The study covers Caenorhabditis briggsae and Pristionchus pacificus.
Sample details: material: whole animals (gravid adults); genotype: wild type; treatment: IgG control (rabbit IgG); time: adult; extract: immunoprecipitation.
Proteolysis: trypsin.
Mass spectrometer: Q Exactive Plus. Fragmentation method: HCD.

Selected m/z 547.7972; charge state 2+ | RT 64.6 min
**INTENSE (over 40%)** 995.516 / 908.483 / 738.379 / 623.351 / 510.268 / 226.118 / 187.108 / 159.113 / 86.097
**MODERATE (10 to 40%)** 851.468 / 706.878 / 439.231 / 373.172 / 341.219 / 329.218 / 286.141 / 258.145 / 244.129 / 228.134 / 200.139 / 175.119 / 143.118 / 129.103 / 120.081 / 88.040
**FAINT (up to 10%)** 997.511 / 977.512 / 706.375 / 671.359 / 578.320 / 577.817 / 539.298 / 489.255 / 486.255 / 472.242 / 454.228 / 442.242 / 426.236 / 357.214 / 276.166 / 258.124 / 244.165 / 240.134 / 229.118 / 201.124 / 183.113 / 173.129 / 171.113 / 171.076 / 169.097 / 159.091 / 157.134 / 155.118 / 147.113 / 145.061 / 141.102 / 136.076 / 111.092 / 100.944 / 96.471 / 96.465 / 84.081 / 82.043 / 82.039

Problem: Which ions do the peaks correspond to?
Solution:
m/z 86.097: imm. L/I
m/z 88.040: imm. D
m/z 136.076: imm. Y
m/z 143.118: int GL-28
m/z 145.061: int SG
m/z 159.113: a2
m/z 169.097: b2-18
m/z 171.113: int GL
m/z 175.119: y1
m/z 187.108: b2
m/z 201.124: int LD-28
m/z 226.118: b3-18
m/z 229.118: int LD
m/z 240.134: int SGL-18
m/z 244.129: b3
m/z 258.145: int SGL
m/z 276.166: y2
m/z 286.141: int GLD
m/z 329.218: a4
m/z 357.214: b4
m/z 373.172: int SGLD
m/z 426.236: y7^2+
m/z 439.231: y3
m/z 454.228: b5-18
m/z 472.242: b5
m/z 489.255: y9-18^2+
m/z 510.268: y4
m/z 623.351: y5
m/z 738.379: y6
m/z 851.468: y7
m/z 908.483: y8
m/z 977.512: y9-18
m/z 995.516: y9

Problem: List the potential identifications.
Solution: {"VSGLDIAYTR": "99%"}

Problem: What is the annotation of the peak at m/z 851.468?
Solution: Assignment for m/z 851.468: y7, i.e. the last 7 residues (LDIAYTR), charge 1+.

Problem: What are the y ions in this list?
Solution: y1, y2, y3, y4, y5, y6, y7, y8 and y9.